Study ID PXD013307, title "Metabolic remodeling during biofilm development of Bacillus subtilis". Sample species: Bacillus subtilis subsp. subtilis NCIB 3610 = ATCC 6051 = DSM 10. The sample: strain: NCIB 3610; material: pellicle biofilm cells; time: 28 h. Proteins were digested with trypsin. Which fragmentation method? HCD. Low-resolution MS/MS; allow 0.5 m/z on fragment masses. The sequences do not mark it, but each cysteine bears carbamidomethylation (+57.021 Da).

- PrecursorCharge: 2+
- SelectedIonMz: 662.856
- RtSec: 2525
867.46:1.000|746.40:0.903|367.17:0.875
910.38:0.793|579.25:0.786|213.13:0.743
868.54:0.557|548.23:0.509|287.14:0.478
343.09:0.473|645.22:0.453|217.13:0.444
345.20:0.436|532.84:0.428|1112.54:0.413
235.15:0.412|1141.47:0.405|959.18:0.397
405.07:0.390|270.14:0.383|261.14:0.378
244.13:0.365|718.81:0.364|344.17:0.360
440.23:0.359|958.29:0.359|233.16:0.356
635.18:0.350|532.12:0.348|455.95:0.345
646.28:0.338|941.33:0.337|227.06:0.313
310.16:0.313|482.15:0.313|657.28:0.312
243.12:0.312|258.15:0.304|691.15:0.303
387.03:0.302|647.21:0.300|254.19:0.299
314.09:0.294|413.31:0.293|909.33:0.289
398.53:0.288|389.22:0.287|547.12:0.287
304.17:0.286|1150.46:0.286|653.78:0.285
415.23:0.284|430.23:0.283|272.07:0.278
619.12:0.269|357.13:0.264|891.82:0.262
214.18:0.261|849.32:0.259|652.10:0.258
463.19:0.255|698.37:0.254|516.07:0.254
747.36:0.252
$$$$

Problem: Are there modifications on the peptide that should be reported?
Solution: No.

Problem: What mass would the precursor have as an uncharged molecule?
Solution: 1323.697 Da, where the mass equals 2 times (m/z − 1.00728).

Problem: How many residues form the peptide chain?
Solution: It has 11 residues.

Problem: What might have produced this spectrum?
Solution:
1) FRFPVVPDGYK (confidence 0.99)

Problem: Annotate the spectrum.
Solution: 287.14 b2-NH3; 304.17 b2; 310.16 y2; 367.17 y3; 389.22 y7++; 482.15 y4; 548.23 b4; 579.25 y5; 653.78 precursor-H2O++; 746.40 b6; 747.36 b6 isotope

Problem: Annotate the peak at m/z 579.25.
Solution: It is y5 at m/z 579.25: the last 5 residues (PDGYK), charge 1+.

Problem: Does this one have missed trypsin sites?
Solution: The missed-cleavage count is 1, with no cut after R2.